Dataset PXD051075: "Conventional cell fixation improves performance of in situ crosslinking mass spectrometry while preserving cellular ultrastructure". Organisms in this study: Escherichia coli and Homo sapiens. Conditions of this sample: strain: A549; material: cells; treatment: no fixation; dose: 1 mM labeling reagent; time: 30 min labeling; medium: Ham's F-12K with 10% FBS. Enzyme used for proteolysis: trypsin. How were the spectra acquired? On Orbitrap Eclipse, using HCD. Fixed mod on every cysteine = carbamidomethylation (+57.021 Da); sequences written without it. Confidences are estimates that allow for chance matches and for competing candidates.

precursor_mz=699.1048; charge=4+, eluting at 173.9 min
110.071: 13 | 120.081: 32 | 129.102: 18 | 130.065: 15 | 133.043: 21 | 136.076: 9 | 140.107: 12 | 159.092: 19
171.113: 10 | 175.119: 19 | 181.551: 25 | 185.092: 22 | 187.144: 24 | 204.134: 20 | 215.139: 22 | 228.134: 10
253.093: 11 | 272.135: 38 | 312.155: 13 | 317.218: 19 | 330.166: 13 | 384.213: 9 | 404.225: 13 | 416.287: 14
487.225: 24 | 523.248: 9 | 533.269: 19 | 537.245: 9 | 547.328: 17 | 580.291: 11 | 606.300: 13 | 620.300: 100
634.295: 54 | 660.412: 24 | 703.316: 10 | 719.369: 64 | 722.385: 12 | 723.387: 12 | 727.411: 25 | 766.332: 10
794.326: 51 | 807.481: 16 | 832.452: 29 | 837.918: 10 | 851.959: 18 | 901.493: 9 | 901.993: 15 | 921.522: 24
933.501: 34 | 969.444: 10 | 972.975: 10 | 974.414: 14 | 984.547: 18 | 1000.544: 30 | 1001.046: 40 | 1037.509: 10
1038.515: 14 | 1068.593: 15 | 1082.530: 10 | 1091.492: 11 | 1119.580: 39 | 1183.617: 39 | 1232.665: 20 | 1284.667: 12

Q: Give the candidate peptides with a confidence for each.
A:
1. RN(deam)QSFCPTVNLDKLWTLVSEQTR (confidence 0.98)

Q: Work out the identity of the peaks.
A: y5 at 620.300, y6 at 719.369, b5 at 634.295, b6 at 794.326, y17^2 M+1 at 1001.046, y9 at 1119.580, b2 at 272.135, y8 at 933.501, immonium F at 120.081, y17^2 at 1000.544, y7 at 832.452, TL-CO internal at 187.144, b4 at 487.225, TL internal at 215.139, immonium C(cam) at 133.043, y10 at 1232.665, immonium W at 159.092, y4 at 533.269, y1 at 175.119, y14^2 at 851.959, y15^2 M+1 at 901.993, b8-H2O at 974.414, y3 at 404.225, a5 at 606.300, b9 at 1091.492, a6 at 766.332, b16-NH3^2 at 972.975, NL internal at 228.134, b14^2 at 837.918, b9-H2O^2 at 537.245, y15^2 at 901.493